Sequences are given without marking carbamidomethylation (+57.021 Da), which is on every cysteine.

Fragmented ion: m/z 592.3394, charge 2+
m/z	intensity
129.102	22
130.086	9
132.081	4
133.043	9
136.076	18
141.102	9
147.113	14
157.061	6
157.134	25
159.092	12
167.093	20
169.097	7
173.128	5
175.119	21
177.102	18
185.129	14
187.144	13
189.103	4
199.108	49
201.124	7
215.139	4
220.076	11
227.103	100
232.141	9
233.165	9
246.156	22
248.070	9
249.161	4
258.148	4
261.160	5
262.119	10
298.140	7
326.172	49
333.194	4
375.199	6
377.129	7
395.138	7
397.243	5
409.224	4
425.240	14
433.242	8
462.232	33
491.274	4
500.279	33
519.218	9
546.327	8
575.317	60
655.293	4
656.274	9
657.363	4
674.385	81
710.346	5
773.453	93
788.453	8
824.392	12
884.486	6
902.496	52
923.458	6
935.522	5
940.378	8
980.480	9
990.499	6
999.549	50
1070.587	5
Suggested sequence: IAPEVVLSEAR
Confidence: very high
PTMs: none
Chemical formula: C52H90N14O17
Calculated monoisotopic mass: 1182.6608 Da
Intensity explained: 69%
Measured neutral mass: 1182.664 Da
Order taken from the database: none
Assigned peaks:
129.102	22	n/a
130.086	9	n/a
132.081	4	n/a
133.043	9	n/a
136.076	18	n/a
141.102	9	int. AP-CO
147.113	14	n/a
157.061	6	n/a
157.134	25	a2
159.092	12	n/a
167.093	20	n/a
169.097	7	int. AP
173.128	5	int. LS-CO
175.119	21	y1
177.102	18	n/a
185.129	14	b2
187.144	13	n/a
189.103	4	n/a
199.108	49	int. PE-CO
201.124	7	int. LS
215.139	4	n/a
220.076	11	n/a
227.103	100	int. PE
232.141	9	n/a
233.165	9	n/a
246.156	22	y2
248.070	9	n/a
249.161	4	n/a
258.148	4	n/a
261.160	5	n/a
262.119	10	n/a
298.140	7	int. APE
326.172	49	int. PEV
333.194	4	n/a
375.199	6	y3
377.129	7	n/a
395.138	7	n/a
397.243	5	n/a
409.224	4	n/a
425.240	14	int. PEVV
433.242	8	n/a
462.232	33	y4
491.274	4	y9-H2O^2+
500.279	33	y9^2+
519.218	9	n/a
546.327	8	n/a
575.317	60	y5
655.293	4	n/a
656.274	9	n/a
657.363	4	y6-NH3
674.385	81	y6
710.346	5	n/a
773.453	93	y7
788.453	8	n/a
824.392	12	n/a
884.486	6	y8-H2O
902.496	52	y8
923.458	6	n/a
935.522	5	n/a
940.378	8	n/a
980.480	9	n/a
990.499	6	n/a
999.549	50	y9
1070.587	5	y10
Likely also present: CSFLEIGTQK [z=2] - y1 147.11, b2 248.07, b3 395.14, y4 433.24, y5 546.33, y7 788.45, y8 935.52

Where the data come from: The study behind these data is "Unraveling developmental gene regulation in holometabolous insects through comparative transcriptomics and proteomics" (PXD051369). organism=Bombyx mori. Recorded for this sample: material: whole animal; time: egg, freshly laid (white); stage: egg. The sample was digested using trypsin. Acquired on Orbitrap Exploris 480 with HCD.